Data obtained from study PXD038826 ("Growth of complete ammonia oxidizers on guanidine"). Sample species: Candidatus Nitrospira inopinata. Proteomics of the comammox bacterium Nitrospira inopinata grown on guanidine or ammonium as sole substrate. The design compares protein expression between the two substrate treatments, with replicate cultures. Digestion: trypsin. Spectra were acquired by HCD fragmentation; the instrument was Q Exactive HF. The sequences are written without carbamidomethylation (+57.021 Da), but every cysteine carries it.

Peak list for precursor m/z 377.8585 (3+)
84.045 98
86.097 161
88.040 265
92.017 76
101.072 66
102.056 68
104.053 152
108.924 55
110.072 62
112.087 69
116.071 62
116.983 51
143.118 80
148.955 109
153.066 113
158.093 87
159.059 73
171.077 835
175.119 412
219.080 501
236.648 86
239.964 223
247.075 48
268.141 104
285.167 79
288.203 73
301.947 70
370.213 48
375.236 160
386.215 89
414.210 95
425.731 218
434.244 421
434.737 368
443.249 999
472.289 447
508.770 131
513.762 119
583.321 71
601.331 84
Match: DMQREPSLR 0.99
Modified residues: none
Calculated mass: 1130.5502 Da
Intensity explained: 68%
Bonds covered: 7 of 8
From protein: Polymer-forming cytoskeletal protein (NITINOP_0899, A0A0S4KW76)
Location: 141-149
Fragment assignments: 84.045 [immonium E-H2O], 86.097 [immonium L/I], 88.040 [a1+], 101.072 [immonium Q], 102.056 [immonium E], 104.053 [immonium M], 112.087 [immonium R-NH3], 158.093 [y1-NH3+], 175.119 [y1+], 219.080 [a2+], 236.648 [y4++], 247.075 [b2+], 285.167 [internal QR], 288.203 [y2+], 370.213 [y6-H2O++], 375.236 [y3+], 414.210 [internal QRE], 434.244 [y7-H2O++], 434.737 [y7-NH3++], 443.249 [y7++], 472.289 [y4+], 508.770 [y8++], 583.321 [y5-H2O+], 601.331 [y5+]